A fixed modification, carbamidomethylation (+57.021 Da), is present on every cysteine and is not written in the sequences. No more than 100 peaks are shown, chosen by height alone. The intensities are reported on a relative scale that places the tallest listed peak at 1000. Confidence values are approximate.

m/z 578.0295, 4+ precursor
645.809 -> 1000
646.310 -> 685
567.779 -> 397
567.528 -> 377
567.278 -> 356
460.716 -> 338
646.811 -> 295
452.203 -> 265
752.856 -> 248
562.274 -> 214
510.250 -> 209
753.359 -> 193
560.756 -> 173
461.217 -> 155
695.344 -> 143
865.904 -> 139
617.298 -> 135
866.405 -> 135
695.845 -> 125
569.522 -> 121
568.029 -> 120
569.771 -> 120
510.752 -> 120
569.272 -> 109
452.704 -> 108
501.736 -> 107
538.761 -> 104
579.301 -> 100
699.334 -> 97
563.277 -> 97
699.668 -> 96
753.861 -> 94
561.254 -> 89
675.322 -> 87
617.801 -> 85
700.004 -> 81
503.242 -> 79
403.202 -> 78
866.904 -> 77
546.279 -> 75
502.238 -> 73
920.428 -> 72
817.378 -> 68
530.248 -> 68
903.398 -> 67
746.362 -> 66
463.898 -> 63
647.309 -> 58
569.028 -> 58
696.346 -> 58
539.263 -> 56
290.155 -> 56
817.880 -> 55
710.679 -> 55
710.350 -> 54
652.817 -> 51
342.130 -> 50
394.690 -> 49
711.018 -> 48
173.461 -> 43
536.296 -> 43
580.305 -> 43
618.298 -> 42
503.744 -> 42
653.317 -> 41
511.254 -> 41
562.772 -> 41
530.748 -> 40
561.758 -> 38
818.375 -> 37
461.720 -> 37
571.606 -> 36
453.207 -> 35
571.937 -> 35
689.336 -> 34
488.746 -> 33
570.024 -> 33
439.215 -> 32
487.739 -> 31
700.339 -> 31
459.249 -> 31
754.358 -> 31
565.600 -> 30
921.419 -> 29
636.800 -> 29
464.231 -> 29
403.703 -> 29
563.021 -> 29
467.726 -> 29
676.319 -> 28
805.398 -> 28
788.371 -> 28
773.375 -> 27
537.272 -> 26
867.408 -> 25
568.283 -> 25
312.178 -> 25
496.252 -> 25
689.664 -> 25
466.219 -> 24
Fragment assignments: 290.16 b4^2, 312.18 y2, 342.13 internal PED, 394.69 b6-NH3^2, 403.20 b6^2, 403.70 b6^2 iso1, 452.20 b7-NH3^2, 452.70 b7-NH3^2 iso1, 453.21 b7-NH3^2 iso2, 459.25 y3, 460.72 b7^2, 461.22 b7^2 iso1, 461.72 b7^2 iso2, 463.90 y13^3, 464.23 y13^3 iso1, 466.22 b3, 467.73 y8^2, 501.74 b8-NH3^2, 502.24 b8-NH3^2 iso1, 503.24 y9^2, 503.74 y9^2 iso1, 510.25 b8^2, 510.75 b8^2 iso1, 511.25 b8^2 iso2, 530.25 b9-NH3^2, 530.75 b9-NH3^2 iso1, 538.76 b9^2, 539.26 b9^2 iso1, 546.28 y4, 560.76 y10^2, 561.25 y10^2 iso1, 561.76 y10^2 iso2, 562.27 b4-NH3, 563.28 b4-NH3 iso1, 617.30 y11^2, 617.80 y11^2 iso1, 618.30 y11^2 iso2, 636.80 y12-H2O^2, 645.81 y12^2, 646.31 y12^2 iso1, 646.81 y12^2 iso2, 647.31 y12^2 iso3, 652.82 b11^2, 653.32 b11^2 iso1, 675.32 y5, 676.32 y5 iso1, 695.34 y13^2, 695.85 y13^2 iso1, 696.35 y13^2 iso2, 710.35 y19^3, 710.68 y19^3 iso1, 711.02 y19^3 iso2, 746.36 y6, 752.86 y14^2, 753.36 y14^2 iso1, 753.86 y14^2 iso2, 754.36 y14^2 iso3, 773.38 b14-H2O^2, 788.37 b6-NH3, 805.40 b6, 817.38 y15^2, 817.88 y15^2 iso1, 818.38 y15^2 iso2, 865.90 y16^2, 866.41 y16^2 iso1, 866.90 y16^2 iso2, 867.41 y16^2 iso3, 903.40 b7-NH3, 920.43 b7
Putative peptide: [Carbamyl]-HRELPEDVGLDASTAESFHR
Estimated confidence: likely

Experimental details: Sampled organism(s): Mus musculus. Sample conditions: run type: fraction series; strain: C57BL/6; material: cerebellum; extract: synaptosome fraction; treatment: DSSO cross-linking; fraction: SCX fraction 18. Proteolysis was carried out with trypsin. These are CID spectra acquired on LTQ Orbitrap Elite.